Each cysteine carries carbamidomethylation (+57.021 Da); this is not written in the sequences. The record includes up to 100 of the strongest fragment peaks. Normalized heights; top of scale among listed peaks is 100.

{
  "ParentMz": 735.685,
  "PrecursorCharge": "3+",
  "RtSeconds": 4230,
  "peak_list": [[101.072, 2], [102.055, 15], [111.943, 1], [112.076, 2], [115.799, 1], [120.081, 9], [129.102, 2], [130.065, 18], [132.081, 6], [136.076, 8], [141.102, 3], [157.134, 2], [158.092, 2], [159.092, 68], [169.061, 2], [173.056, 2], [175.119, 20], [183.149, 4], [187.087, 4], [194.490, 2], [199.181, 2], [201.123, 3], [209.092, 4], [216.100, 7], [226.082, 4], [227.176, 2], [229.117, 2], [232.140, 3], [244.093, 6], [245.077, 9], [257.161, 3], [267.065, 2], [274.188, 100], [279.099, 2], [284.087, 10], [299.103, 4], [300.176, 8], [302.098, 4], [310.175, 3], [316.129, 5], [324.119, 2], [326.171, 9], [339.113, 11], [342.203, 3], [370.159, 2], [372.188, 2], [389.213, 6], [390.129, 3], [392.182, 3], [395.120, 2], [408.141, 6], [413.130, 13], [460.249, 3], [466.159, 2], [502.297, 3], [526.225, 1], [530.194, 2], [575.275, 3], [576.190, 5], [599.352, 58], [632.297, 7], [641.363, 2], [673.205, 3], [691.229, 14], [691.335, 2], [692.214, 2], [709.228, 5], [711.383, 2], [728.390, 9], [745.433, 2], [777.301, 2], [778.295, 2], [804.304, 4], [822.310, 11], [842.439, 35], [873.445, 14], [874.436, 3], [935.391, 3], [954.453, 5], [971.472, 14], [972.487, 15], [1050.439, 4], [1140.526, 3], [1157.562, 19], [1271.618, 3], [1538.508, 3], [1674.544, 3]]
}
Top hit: EGDEYDILIWENEPIDVR (prob. 99%)
Modifications: none | Chemical formula: C98H145N23O35 | Backbone bonds with an ion: 13 of 17 | Order taken from the database: E1-D3, E4-D6
Matched peaks: 274.188: y2 | 159.092: imm W | 599.352: y5 | 842.439: y7 | 175.119: y1 | 1157.562: y9 | 102.055: a1 | 691.229: b6-18 | 971.472: y8 | 413.130: b4-18 | 822.310: b7 | 284.087: b3-18 | 245.077: int. DE | 326.171: int. PID | 728.390: y6 | 136.076: imm Y | 300.176: y5^2 | 389.213: y3 | 244.093: int. EN | 408.141: int. DEY | 316.129: int. WE | 954.453: y8-17 | 576.190: b5-18 | 709.228: b6 | 302.098: b3 | 226.082: int. EN-18 | 804.304: b7-18 | 502.297: y4 | 392.182: int. YDI | 1140.526: y9-17 | 257.161: y2-17 | 935.391: b8 | 390.129: int. DEY-18 | 201.123: int. DI-28 | 342.203: int. DIL | 199.181: int. IL-28 | 227.176: int. IL | 229.117: int. DI | 279.099: int. YD | 158.092: y1-17 | 169.061: b2-18 | 372.188: y3-17 | 173.056: int. GD
Looks chimeric with: STCM[Oxidation]PVMGVAAIVGLAGDVEGR (3+, m/z 736.03): 232.140: y2 | 460.249: y4 | 575.275: y5 | 632.297: y6 | 873.445: y9 | 1050.439: b10

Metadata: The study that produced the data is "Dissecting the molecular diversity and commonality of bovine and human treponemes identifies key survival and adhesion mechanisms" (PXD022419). Sample conditions: organism: Treponema pedis; material: cell pellet. Proteins were digested with trypsin. Mass spectrometer: Q Exactive.